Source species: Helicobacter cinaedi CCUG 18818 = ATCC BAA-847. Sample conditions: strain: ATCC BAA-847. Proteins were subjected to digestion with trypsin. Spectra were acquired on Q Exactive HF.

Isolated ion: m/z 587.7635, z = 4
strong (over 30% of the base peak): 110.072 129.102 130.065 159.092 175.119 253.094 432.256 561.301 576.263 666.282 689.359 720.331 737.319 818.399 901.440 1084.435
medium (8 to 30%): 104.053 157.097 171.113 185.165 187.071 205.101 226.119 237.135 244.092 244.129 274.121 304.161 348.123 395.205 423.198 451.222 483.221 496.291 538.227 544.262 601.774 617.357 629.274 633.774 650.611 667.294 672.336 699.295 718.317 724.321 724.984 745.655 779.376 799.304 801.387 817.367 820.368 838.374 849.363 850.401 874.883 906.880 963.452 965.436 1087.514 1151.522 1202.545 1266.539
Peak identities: 175.119 = y1 +R | 304.161 = y2 +E | 432.256 = y3 +K | 561.301 = y4 +E | 689.359 = y5 +Q | 818.399 = y6 +E | 965.436 = y7 +M(ox) | 483.221 = y7 2+ | 1151.522 = y8 +W | 576.263 = y8 2+ | 1266.539 = y9 +D | 633.774 = y9 2+ | 699.295 = y10 2+ +M | 849.363 = y14 2+ | 906.880 = y15 2+ +D | 650.611 = y16 3+ +H | 745.655 = y19 3+ +GEV | 171.113 = b2 +IG | 779.376 = b8 | 850.401 = b9 +A | 672.336 = y5-NH3 | 901.440 = y7-CH4SO | 451.222 = y7-CH4SO 2+ | 1087.514 = y8-CH4SO | 544.262 = y8-CH4SO 2+ | 1202.545 = y9-CH4SO | 601.774 = y9-CH4SO 2+ | 667.294 = y10-CH4SO 2+ | 817.367 = y14-CH4SO 2+ | 874.883 = y15-CH4SO 2+ | 187.071 = int(GE) | 226.119 = int(AAT-H2O) | 237.135 = int(VH) | 244.092 = int(DGA) | 244.129 = int(AAT) | 253.094 = int(HD) | 348.123 = int(TMD) | 423.198 = int(GEVH) | 104.053 = Imm-M | 110.072 = Imm-H | 159.092 = Imm-W
Candidate peptides:
1. IGEVHDGAATMDWM(ox)EQEKER (confidence 0.99)
Mods: oxidation on M14; Molecular formula: C97H150N28O36S2; Monoisotopic mass: 2347.0209 Da; Error: +1.7 ppm; Share of listed intensity explained: 69%; Protein: Elongation factor G (fusA, A0AAI8MNR2); Location: 40-59; Species: Helicobacter cinaedi; Precursor neutral mass: 2347.025 Da; Order taken from the database: E3-V4, G7-A8